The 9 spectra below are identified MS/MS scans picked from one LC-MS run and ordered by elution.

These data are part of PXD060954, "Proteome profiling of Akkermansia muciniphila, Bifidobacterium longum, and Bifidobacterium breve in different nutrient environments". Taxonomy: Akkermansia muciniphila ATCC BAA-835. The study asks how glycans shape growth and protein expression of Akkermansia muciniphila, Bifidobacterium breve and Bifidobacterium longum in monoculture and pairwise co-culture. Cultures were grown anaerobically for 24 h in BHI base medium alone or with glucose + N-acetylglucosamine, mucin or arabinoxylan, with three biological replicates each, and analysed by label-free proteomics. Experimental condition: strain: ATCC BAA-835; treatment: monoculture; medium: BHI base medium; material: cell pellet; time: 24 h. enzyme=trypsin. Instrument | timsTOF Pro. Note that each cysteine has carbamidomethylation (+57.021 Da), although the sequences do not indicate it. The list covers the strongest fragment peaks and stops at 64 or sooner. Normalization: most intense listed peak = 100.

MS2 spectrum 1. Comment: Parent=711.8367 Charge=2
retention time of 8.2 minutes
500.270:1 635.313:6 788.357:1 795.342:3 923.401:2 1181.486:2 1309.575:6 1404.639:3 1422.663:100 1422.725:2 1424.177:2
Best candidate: LKEEQCPEAYR [0.99]
Calculated monoisotopic mass: 1421.6609 Da
Backbone bonds with an ion: 5 of 10
Order not fixed by the main ion series: P7-R11
Ion assignments:
500.27 b4
635.31 y5
788.36 b6
795.34 y6
923.40 y7
1181.49 y9
1309.58 y10
1422.66 parent

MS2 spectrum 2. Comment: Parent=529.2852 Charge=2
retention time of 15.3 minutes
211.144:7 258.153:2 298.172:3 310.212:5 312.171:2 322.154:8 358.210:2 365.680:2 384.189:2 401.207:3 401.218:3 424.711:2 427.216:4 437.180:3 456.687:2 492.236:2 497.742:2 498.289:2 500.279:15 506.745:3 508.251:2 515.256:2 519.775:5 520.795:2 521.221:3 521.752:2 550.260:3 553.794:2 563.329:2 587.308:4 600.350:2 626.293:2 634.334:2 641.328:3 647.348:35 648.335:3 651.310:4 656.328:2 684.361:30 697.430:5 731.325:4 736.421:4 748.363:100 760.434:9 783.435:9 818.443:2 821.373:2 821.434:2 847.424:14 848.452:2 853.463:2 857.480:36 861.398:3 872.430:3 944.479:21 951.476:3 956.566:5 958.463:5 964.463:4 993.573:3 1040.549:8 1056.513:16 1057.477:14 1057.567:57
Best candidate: IPVPTIDM(ox)R [0.99]
Calculated monoisotopic mass: 1056.5638 Da
Backbone bonds with an ion: 7 of 8
Order not fixed by the main ion series: M8-R9
Ion assignments:
211.14 b2
258.15 y2-64
298.17 internal VPT
310.21 b3
322.15 y2
365.68 y6-18(2+)
427.22 internal PTID
437.18 y3
550.26 y4
587.31 y5-64
651.31 y5
684.36 y6-64
731.33 y6-17
736.42 b7
748.36 y6
783.44 y7-64
847.42 y7
944.48 y8
1057.57 parent

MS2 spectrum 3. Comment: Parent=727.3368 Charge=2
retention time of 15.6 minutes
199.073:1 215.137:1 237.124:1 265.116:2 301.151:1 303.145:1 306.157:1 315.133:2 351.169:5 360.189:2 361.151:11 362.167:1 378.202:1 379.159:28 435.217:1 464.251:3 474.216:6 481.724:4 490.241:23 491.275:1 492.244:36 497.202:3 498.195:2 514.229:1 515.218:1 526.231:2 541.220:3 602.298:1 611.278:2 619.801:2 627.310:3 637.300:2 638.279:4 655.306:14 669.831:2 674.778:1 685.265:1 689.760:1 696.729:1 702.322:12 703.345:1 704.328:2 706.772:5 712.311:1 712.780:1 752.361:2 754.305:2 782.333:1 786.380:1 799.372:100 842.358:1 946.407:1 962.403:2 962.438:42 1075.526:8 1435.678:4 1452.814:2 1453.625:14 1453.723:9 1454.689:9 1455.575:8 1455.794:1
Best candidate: NTYIYPPDPSMR [0.90]
Calculated monoisotopic mass: 1452.6708 Da
Backbone bonds with an ion: 7 of 11
Order not fixed by the main ion series: N1-T2, P7-D8, P9-S10, M11-R12
Ion assignments:
199.07 b2-17
237.12 internal TY-28
265.12 internal TY
306.16 y2
351.17 a3
360.19 internal TYI-18
361.15 b3-18
378.20 internal TYI
379.16 b3
464.25 a4
481.72 y8(2+)
490.24 y4
492.24 b4
611.28 y10-17(2+)
619.80 y10(2+)
627.31 a5
637.30 b5-18
638.28 b5-17
655.31 b5
702.32 y6
752.36 b6
799.37 y7
962.44 y8
1075.53 y9

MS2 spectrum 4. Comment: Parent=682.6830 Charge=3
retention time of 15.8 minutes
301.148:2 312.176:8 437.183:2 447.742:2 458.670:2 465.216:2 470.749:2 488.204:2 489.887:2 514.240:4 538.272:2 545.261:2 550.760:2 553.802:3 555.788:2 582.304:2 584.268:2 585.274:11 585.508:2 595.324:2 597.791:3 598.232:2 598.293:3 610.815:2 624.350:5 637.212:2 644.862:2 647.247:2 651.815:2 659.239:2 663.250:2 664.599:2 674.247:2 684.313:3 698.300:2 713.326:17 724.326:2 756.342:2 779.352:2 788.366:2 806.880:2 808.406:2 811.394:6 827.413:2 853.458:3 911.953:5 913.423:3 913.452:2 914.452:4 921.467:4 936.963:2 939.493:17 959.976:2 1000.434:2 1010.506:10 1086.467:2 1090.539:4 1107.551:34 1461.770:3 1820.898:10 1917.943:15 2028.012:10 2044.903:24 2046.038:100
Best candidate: KPPMGILDSPPSLQASDHR [0.99]
Calculated monoisotopic mass: 2045.0364 Da
Backbone bonds with an ion: 12 of 18
Order not fixed by the main ion series: P3-I6, L7-D8, S16-D17, H18-R19
Ion assignments:
312.18 y2
514.24 y4
585.27 y5
597.79 y11(2+)
598.29 y11(2+)+i
610.82 b12(2+)
624.35 b6
713.33 y6
808.41 y7-18
913.45 y8
939.49 b9
1010.51 y9
1090.54 y10-17
1107.55 y10
1461.77 b14
1820.90 y17
1917.94 y18
2046.04 parent

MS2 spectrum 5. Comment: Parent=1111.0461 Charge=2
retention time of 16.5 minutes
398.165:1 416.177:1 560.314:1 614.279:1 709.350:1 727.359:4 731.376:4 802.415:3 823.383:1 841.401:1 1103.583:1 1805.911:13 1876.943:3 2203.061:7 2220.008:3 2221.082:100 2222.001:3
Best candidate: GTADAPTLNYNSITAGNNGTLR [0.90]
Calculated monoisotopic mass: 2220.0771 Da
Backbone bonds with an ion: 9 of 21
Order not fixed by the main ion series: G1-D4, P6-T7, Y10-N11, S12-T14, G16-N17, N18-R22
Ion assignments:
398.17 b5-18
416.18 b5
560.31 y5
614.28 b7
709.35 b8-18
727.36 b8
731.38 y7
802.42 y8
823.38 b9-18
841.40 b9
1103.58 y11
1805.91 y17
1876.94 y18
2221.08 parent

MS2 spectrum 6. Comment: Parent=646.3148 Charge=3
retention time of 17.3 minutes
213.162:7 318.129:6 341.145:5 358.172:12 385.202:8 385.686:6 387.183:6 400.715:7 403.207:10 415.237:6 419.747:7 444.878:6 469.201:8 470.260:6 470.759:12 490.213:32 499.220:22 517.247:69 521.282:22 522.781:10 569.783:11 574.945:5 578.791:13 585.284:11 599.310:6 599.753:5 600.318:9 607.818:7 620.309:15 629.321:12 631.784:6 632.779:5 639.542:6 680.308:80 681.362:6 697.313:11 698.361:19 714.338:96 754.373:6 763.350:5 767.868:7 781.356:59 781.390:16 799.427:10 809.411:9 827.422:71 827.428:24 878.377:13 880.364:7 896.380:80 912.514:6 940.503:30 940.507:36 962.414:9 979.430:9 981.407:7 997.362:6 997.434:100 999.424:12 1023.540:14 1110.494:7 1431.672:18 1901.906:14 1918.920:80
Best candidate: NKDLQDLLTDTYNNNR [0.99]
Calculated monoisotopic mass: 1935.9286 Da
Backbone bonds with an ion: 10 of 15
Order not fixed by the main ion series: N1-D3, L4-Q5, N14-R16
Ion assignments:
318.13 internal TDT
341.15 b3-17
358.17 b3
403.21 y3
470.26 internal LQDL
470.76 b8(2+)
490.21 y8-18(2+)
499.22 y8(2+)
517.25 y4
521.28 b9(2+)
569.78 b10-18(2+)
578.79 b10(2+)
599.31 b5
620.31 b11-18(2+)
629.32 b11(2+)
680.31 y5
697.31 b6-17
714.34 b6
763.35 y6-18
767.87 b13(2+)
781.36 y6
781.39 y13-18(2+)
799.43 a7
809.41 b7-18
827.43 b7
878.38 y7-18
896.38 y7
912.51 a8
940.51 b8
979.43 y8-18
997.43 y8
1023.54 b9-18

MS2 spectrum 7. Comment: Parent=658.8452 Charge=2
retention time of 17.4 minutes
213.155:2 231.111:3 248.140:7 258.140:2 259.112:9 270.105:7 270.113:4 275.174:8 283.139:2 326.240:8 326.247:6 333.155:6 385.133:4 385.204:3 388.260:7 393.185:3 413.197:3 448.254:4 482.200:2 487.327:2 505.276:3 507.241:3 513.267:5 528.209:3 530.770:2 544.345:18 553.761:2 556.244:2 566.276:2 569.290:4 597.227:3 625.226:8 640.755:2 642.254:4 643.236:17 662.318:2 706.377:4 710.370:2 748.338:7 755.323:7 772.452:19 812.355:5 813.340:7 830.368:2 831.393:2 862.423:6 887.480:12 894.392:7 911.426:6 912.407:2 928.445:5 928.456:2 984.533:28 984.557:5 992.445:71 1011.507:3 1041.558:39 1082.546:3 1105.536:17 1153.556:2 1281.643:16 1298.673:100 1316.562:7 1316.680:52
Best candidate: QFGPDDLGVIQK [0.99]
Calculated monoisotopic mass: 1315.6772 Da
Backbone bonds with an ion: 8 of 11
Order not fixed by the main ion series: Q1-F2, D6-L7, Q11-K12
Ion assignments:
248.14 a2
258.14 y2-17
259.11 b2-17
275.17 y2
333.16 b3
385.13 internal GPDD
388.26 y3
487.33 y4
528.21 b5-17
544.35 y5
642.25 b6-18
643.24 b6-17
755.32 b7-18
772.45 y7
812.36 b8-18
813.34 b8-17
830.37 b8
887.48 y8
911.43 b9-18
912.41 b9-17
984.53 y9
1041.56 y10
1153.56 b11-17
1316.68 parent
Probably co-isolated: LVIPM(ox)NEGPFGK, charge 2, m/z 659.34; its peaks: b3 326.25, y4 448.25, y5 505.28, y9 992.45, y10 1105.54

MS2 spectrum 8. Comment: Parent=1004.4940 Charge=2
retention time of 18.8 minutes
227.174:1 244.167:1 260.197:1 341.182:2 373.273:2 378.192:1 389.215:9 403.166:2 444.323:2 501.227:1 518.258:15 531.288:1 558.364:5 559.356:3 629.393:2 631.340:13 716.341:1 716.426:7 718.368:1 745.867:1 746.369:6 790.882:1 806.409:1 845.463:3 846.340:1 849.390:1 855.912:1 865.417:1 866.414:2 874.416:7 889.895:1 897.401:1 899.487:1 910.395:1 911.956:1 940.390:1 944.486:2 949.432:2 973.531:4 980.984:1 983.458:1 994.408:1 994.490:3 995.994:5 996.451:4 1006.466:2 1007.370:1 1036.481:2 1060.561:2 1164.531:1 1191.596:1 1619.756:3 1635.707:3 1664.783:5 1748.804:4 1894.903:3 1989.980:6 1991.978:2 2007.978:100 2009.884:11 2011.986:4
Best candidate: LFQELDSDSQESANALIK [0.99]
Calculated monoisotopic mass: 2006.9797 Da
Backbone bonds with an ion: 15 of 17
Order not fixed by the main ion series: S7-D8, I17-K18
Ion assignments:
260.20 y2
389.22 b3
444.32 y4
501.23 b4-17
518.26 b4
558.36 y5
629.39 y6
631.34 b5
716.43 y7
745.87 y14(2+)
746.37 b6
845.46 y8
865.42 y16-18(2+)
874.42 y16(2+)
973.53 y9
995.99 parent-17(2+)
1060.56 y10
1619.76 y15
1635.71 b15
1748.80 b16
1894.90 y17
2007.98 parent

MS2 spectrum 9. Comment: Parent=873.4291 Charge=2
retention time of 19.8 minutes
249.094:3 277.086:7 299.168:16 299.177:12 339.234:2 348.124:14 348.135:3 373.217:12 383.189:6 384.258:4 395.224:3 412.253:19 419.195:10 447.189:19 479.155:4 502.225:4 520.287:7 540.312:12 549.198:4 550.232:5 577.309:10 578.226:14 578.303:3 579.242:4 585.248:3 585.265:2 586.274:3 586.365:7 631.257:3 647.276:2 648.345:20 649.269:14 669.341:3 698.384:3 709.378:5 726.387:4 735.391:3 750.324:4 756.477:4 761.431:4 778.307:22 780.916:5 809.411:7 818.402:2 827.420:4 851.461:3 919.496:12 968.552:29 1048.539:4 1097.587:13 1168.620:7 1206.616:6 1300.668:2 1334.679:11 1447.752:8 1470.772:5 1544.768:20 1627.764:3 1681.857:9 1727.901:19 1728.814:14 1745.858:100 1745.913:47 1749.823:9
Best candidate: M(ox)EAVMAEPDAVNALIR [0.99]
Calculated monoisotopic mass: 1744.8488 Da
Backbone bonds with an ion: 8 of 15
Order not fixed by the main ion series: M1-E2, P8-D9, A10-V11, N12-R16
Ion assignments:
249.09 a2
277.09 b2
348.12 b3
383.19 b4-64
384.26 y3-17
419.20 a4
447.19 b4
550.23 a5
578.23 b5
585.27 b6-64
586.37 y5
631.26 b6-18
649.27 b6
726.39 y14-18(2+)
735.39 y14(2+)
756.48 y7
778.31 b7
968.55 y9
1097.59 y10
1168.62 y11
1745.86 parent
Probably co-isolated: ANLIQGTEGTLAGFPTR, charge 2, m/z 873.46; its peaks: b3 299.17, y3 373.22, b4 412.25, y4 520.29, b5 540.31, y5 577.31, y6 648.35, b7 698.38, y7 761.43, b8 827.42, y9 919.50, y10 1048.54, y14 1447.75